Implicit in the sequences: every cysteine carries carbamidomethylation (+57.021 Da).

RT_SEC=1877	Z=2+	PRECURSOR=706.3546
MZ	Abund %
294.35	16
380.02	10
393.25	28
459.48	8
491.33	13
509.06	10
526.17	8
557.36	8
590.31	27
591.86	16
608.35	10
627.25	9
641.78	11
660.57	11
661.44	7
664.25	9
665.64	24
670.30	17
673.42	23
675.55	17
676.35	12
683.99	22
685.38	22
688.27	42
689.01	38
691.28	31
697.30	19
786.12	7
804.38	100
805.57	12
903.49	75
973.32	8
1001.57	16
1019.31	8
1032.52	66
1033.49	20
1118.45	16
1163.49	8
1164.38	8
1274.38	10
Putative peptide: M(ox)TMEVTPNVVFK, probability 0.80; alternatively MTM(ox)EVTPNVVFK, probability 0.20
Same sequence; the site is what is uncertain.
Observed mass: 1410.695 Da
Peak annotations (top candidate): 380.02 [b3], 393.25 [y3], 509.06 [b4], 590.31 [b5-H2O], 608.35 [b5], 685.38 [y6-H2O], 691.28 [b6-H2O], 697.30 [p-H2O++], 804.38 [y7], 805.57 [y7 isotope], 903.49 [y8], 1019.31 [b9], 1032.52 [y9], 1033.49 [y9 isotope], 1118.45 [b10], 1163.49 [y10]

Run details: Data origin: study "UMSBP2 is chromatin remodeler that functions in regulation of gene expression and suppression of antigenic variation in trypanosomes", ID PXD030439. Derived from Trypanosoma brucei. The study examines whether the Trypanosoma brucei zinc-finger protein UMSBP2 acts as a chromatin remodeler. Proteins binding UMSBP2 were captured from cell lysate on an affinity column carrying UMSBP2, eluted with high salt, separated by SDS-PAGE, and gel bands were identified by LC-MS/MS. Sample conditions: material: cell lysate; treatment: affinity pull-down with TbUMSBP2 bait; extract: high-salt eluate, SDS-PAGE gel band, tryptic digest. enzyme=trypsin. Fragmentation by CID; spectra measured on LTQ Orbitrap. Fragment masses are of low resolution, good to about 0.5 m/z.